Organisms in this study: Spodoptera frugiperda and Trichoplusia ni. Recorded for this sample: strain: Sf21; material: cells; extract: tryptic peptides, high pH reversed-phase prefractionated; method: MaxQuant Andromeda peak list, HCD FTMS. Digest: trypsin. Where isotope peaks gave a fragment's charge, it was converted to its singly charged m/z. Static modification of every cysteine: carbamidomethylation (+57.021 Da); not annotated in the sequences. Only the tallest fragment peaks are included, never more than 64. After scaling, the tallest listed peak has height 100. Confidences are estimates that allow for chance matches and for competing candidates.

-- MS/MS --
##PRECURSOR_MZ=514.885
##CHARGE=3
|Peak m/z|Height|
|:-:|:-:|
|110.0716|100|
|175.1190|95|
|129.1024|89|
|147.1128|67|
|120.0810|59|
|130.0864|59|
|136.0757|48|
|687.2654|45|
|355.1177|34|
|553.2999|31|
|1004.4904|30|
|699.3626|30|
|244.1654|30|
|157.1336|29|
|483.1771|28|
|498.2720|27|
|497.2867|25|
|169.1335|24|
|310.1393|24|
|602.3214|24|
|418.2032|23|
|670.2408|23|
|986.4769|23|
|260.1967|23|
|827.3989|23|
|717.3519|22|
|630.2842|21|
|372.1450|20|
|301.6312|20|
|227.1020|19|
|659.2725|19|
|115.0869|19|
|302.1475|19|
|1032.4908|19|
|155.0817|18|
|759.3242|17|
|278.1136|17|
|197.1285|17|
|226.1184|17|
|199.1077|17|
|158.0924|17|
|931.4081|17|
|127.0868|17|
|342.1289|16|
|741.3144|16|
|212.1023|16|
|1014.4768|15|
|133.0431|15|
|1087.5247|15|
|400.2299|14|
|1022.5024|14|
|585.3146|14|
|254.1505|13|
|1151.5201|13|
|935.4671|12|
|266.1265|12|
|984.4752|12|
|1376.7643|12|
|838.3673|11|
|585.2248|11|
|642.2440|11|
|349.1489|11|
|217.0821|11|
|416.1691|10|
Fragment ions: 175.1190 -> y1 +R | 418.2032 -> y3 +NE | 630.2842 -> y5 +DP | 759.3242 -> y6 +E | 355.1177 -> b3 +CGH | 483.1771 -> b4 +Q | 687.2654 -> b6 +FG | 158.0924 -> y1-NH3 | 741.3144 -> y6-H2O | 838.3673 -> y7-H2O | 670.2408 -> b6-NH3 | 133.0431 -> a1 | 659.2725 -> a6 | 302.1475 -> internal FGP | 342.1289 -> internal PED | 110.0716 -> immonium H | 120.0810 -> immonium F
Leading candidate: CGHQFGPEDPNER
ID confidence: 99%
Mods: only the fixed ones | Monoisotopic mass: 1541.6317 Da | Intensity explained: 35% | Observed mass: 1541.633 Da | Residues whose order the peaks leave open: C1-H3, F5-G6, D9-P10, N11-E12